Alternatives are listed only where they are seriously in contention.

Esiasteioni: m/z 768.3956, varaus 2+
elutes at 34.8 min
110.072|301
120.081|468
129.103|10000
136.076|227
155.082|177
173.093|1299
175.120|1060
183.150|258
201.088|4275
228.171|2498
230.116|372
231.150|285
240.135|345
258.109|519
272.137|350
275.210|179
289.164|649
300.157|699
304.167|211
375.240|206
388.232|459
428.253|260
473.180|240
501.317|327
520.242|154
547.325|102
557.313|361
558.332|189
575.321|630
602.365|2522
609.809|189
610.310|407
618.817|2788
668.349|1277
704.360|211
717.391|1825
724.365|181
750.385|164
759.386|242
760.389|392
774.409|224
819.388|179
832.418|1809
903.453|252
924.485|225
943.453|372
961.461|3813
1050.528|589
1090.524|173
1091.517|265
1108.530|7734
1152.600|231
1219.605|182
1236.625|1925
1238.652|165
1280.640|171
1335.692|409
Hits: not identified
Precursor neutral mass: 1534.777 Da

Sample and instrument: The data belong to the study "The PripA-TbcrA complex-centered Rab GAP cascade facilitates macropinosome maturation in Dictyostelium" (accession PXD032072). The sample was prepared from Dictyostelium discoideum. Enzymatic digestion was performed using trypsin. Fragmentation by HCD; spectra measured on Q Exactive.